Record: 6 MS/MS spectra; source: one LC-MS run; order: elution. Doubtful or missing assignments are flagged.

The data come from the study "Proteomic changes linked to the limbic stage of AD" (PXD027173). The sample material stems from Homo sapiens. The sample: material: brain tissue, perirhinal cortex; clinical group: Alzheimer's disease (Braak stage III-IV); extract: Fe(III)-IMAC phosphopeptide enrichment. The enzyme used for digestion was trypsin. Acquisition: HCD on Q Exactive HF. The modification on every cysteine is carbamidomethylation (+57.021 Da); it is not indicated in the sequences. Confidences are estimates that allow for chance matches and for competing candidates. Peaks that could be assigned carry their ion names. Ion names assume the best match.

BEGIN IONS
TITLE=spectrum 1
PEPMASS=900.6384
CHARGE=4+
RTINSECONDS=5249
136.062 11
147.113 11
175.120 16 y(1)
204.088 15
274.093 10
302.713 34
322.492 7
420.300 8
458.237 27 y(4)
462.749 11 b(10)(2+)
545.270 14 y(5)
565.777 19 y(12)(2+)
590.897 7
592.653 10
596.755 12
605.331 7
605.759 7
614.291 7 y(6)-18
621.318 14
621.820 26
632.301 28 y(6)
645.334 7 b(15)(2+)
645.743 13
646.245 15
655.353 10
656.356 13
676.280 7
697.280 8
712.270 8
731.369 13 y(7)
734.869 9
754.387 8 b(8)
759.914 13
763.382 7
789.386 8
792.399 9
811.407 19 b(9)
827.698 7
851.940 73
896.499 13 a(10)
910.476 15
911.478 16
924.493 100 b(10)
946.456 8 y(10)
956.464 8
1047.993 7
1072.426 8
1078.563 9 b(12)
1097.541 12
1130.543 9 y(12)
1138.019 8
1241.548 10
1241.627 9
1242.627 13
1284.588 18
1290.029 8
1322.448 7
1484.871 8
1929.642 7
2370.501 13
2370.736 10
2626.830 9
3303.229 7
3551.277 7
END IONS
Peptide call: SAGRPDAVGLPGPGGS[+79.9663]EDTAS[+79.9663]DVSEPSGSAVSSPGER (prob. 20%); alternatively SAGRPDAVGLPGPGGSEDTAS[+79.9663]DVS[+79.9663]EPSGSAVSSPGER (prob. 20%); alternatively SAGRPDAVGLPGPGGS[+79.9663]EDTASDVS[+79.9663]EPSGSAVSSPGER (prob. 20%); alternatively SAGRPDAVGLPGPGGS[+79.9663]EDT[+79.9663]ASDVSEPSGSAVSSPGER (prob. 10%)
Too few site-determining ions to place the modification firmly.

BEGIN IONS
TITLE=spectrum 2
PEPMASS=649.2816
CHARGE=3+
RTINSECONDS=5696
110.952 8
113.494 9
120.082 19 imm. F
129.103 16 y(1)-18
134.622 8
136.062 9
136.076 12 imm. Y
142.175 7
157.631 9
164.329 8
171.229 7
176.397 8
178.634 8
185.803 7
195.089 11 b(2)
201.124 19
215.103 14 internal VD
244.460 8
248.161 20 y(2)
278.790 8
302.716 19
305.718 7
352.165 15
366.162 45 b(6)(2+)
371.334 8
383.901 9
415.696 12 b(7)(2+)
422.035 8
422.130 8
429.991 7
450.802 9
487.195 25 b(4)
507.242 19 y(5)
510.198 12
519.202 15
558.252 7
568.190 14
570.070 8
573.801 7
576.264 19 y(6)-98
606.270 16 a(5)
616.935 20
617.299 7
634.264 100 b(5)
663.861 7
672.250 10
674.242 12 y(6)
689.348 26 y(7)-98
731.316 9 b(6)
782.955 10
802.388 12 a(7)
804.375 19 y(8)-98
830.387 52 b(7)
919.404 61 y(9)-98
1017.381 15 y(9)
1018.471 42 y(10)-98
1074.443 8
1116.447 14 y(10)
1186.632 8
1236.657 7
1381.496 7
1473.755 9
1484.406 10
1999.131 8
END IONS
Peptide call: GHYEFPVVDDLS[+79.9663]SGDTK (prob. 95%)
Bonds covered: 9 of 16

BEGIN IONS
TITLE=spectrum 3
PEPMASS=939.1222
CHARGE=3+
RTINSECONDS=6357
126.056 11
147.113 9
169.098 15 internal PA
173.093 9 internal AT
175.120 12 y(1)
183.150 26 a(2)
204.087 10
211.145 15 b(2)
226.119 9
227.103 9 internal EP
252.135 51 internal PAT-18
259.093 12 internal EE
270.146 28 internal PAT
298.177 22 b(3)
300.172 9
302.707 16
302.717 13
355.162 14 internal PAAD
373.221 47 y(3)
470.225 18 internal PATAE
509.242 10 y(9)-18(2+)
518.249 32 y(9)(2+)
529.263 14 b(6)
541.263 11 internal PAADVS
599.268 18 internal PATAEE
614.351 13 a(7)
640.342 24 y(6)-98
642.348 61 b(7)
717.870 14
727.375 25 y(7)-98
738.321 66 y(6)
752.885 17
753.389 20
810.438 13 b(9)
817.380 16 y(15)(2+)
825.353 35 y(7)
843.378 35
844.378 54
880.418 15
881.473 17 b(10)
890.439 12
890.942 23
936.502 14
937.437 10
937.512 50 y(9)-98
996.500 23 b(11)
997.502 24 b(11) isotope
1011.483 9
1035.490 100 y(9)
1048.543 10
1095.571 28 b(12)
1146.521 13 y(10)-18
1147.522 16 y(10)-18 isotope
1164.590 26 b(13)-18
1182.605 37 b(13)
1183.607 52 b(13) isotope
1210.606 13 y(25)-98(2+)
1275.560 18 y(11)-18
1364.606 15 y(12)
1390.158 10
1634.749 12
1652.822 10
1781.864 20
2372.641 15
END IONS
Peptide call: LPSSSGLPAADVSPATAEEPLSPST[+79.9663]PTR (prob. 70%); alternatively LPSSSGLPAADVSPATAEEPLSPS[+79.9663]TPTR (prob. 25%)
Too few site-determining ions to place the modification firmly.

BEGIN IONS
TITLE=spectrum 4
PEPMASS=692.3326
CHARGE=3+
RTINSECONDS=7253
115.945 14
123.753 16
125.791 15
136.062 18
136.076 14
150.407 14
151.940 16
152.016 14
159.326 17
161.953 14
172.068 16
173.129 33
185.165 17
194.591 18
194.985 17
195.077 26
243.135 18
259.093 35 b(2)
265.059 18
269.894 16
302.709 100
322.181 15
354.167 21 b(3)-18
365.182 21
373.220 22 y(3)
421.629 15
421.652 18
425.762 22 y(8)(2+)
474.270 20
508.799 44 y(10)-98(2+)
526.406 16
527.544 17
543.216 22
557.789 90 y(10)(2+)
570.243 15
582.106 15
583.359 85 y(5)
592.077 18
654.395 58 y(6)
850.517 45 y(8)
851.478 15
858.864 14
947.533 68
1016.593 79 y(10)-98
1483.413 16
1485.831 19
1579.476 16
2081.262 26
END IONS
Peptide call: EELEMESIPS[+79.9663]PVAPLPTR (prob. 90%)
Bonds covered: 6 of 17

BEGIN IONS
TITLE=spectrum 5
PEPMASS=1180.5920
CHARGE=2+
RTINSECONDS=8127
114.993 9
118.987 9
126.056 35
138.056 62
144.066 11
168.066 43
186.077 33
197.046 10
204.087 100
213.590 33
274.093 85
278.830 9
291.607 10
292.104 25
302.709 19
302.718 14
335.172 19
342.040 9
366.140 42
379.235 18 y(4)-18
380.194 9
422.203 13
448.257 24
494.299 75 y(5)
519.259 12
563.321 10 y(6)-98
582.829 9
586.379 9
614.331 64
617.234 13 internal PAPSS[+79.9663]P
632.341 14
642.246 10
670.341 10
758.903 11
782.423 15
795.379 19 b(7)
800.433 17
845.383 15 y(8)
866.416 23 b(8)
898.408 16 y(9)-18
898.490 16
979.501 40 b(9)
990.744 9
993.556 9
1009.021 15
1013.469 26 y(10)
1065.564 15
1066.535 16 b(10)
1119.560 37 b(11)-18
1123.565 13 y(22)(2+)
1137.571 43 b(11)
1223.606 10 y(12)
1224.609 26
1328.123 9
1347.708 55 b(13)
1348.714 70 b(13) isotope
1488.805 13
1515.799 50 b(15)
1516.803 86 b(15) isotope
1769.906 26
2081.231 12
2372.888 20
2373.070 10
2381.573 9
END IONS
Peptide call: NPLFDHAALSAPLPAPSS[+79.9663]PPALP (prob. 85%)
Bonds covered: 9 of 22

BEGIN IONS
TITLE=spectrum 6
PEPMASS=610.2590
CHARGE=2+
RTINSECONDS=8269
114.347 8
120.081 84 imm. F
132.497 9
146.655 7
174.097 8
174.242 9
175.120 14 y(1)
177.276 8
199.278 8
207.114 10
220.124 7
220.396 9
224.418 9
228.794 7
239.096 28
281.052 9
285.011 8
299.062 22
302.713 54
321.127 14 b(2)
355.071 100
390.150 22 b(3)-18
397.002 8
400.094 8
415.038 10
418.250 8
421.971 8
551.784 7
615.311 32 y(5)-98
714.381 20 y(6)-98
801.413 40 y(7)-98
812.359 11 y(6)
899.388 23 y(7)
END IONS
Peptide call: [+42.0106]-MFSVES[+79.9663]LER (prob. 99%)
Bonds covered: 3 of 8